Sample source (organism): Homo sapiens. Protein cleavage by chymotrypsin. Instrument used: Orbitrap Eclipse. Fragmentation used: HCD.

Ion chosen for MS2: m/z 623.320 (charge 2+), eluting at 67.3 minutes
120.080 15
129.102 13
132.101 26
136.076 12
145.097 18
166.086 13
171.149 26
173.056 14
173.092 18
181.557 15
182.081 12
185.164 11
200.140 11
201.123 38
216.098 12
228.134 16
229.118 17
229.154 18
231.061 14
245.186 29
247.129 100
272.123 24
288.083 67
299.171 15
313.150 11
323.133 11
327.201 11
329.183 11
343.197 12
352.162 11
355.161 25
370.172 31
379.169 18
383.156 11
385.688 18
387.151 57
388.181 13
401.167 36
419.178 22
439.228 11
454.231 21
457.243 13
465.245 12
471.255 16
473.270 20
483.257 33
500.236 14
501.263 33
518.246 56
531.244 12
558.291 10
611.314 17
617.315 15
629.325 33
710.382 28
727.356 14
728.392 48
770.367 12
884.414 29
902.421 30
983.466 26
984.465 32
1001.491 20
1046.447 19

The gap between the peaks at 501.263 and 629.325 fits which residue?
The spacing comes out at 128.062. That corresponds to glutamine (Q), residue mass 128.059.

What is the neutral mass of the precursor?
1244.625 Da, where the mass equals 2 times (m/z − 1.00728).

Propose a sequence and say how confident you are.
#1 TASAGIQVVGDDL	0.99

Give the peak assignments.
132.101  y1
145.097  a2
173.056  int(GD)
173.092  b2
200.140  int(QV-CO)
216.098  int(SAG)
228.134  int(QV)
229.118  y2-H2O
231.061  int(DD)
247.129  y2
272.123  int(VGD)
288.083  int(GDD)
299.171  int(GIQ)
313.150  b4-H2O
327.201  int(QVV)
329.183  int(SAGI)
370.172  b5-H2O
387.151  int(VGDD)
388.181  b5
401.167  y4-H2O
419.178  y4
473.270  a6
483.257  b6-H2O
500.236  y5-H2O
501.263  b6
518.246  y5
611.314  b7-H2O
617.315  y6
629.325  b7
710.382  b8-H2O
727.356  y7-H2O
728.392  b8

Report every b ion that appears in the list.
b2, b5, b6, b7 and b8.

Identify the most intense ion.
That peak, m/z 247.129, is y2: the last 2 residues (DL), charge 1+.